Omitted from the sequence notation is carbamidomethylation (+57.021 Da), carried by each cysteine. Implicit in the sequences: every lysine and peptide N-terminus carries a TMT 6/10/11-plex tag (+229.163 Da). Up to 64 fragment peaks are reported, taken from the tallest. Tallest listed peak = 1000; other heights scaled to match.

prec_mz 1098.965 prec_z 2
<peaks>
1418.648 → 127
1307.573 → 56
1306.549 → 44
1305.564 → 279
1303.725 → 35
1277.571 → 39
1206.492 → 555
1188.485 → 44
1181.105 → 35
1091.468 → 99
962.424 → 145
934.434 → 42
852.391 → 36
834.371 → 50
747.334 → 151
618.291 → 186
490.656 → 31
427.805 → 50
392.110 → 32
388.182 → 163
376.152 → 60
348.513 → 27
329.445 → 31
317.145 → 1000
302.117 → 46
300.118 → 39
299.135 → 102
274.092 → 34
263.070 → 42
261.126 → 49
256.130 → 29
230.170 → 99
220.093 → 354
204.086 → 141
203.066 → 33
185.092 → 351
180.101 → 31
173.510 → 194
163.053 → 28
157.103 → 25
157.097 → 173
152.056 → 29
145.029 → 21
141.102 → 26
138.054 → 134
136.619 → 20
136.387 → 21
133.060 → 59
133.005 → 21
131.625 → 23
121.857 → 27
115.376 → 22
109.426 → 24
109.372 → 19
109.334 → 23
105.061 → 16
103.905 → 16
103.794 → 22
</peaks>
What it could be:
#1 SGEDESQEDVLM[Oxidation]DEAPSN: 99%
Modifications: oxidation on M12; Elemental formula: C84[13C]4H138N21[15N]O41S; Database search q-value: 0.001; Observed mass: 2195.915 Da; Residues the ladder does not order: S1-D4, M12-E14
Identified fragments: 133.060 (y(1)) | 157.097 (internal PS-CO) | 185.092 (internal PS) | 203.066 (y(2)-NH3) | 220.093 (y(2)) | 230.170 (whole tag) | 256.130 (internal APS) | 261.126 (internal LM[Oxidation]) | 263.070 (internal M[Oxidation]D) | 299.135 (y(3)-H2O) | 300.118 (y(3)-NH3) | 317.145 (y(3)) | 376.152 (internal LM[Oxidation]D) | 388.182 (y(4)) | 392.110 (internal M[Oxidation]DE) | 618.291 (b(4)) | 747.334 (b(5)) | 834.371 (b(6)) | 934.434 (a(7)) | 962.424 (b(7)) | 1091.468 (b(8)) | 1188.485 (b(9)-H2O) | 1206.492 (b(9)) | 1277.571 (a(10)) | 1305.564 (b(10)) | 1418.648 (b(11))

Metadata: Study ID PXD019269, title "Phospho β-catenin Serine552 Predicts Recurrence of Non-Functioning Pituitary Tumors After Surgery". The sample was obtained from Homo sapiens. Experimental condition: material: pituitary tumour tissue; clinical group: non-functioning pituitary tumour; extract: TiO2 phosphopeptide enrichment; tmt channels: non-invasive/non-recurrent (126), invasive (127, 129), recurrent (130); fraction: bRPLC fraction 5. Digestion of the proteins employed trypsin. Spectra were recorded on LTQ Orbitrap using HCD fragmentation.